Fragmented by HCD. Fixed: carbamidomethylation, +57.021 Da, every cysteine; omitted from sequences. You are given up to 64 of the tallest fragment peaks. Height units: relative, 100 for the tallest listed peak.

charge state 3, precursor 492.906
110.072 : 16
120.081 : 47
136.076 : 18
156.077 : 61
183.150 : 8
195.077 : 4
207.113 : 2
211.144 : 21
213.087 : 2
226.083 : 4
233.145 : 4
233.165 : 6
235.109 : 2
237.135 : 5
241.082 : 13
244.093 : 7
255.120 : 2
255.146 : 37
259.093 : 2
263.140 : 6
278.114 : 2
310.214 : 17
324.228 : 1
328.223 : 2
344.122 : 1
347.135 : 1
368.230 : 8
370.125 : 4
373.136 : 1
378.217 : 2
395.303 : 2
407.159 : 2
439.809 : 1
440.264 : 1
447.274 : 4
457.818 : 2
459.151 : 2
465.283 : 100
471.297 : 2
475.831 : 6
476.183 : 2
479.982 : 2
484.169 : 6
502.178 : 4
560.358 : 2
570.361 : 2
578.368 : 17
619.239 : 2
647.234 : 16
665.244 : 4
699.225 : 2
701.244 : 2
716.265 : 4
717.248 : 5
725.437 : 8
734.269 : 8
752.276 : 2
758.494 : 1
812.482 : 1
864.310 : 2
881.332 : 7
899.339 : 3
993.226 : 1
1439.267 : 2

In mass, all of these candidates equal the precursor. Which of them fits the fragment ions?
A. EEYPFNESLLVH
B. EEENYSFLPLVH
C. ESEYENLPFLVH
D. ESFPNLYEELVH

Answer: B

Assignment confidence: 99%
Fragment annotation:
  156.077 y1
  255.146 y2
  368.230 y3
  465.283 y4
  233.145 y4^2
  578.368 y5
  725.437 y6
  259.093 b2
  502.178 b4
  665.244 b5
  752.276 b6
  899.339 b7
  237.135 y2-H2O
  447.274 y4-H2O
  241.082 b2-H2O
  370.125 b3-H2O
  484.169 b4-H2O
  647.234 b5-H2O
  734.269 b6-H2O
  881.332 b7-H2O
  183.150 internal LP-CO
  207.113 internal SF-CO
  211.144 internal LP
  226.083 internal EN-H2O
  235.109 internal SF
  244.093 internal EN
  278.114 internal NY
  310.214 internal PLV
  324.228 internal LPL
  373.136 internal EEN
  407.159 internal ENY
  471.297 internal FLPL
  110.072 H immonium
  120.081 F immonium
  136.076 Y immonium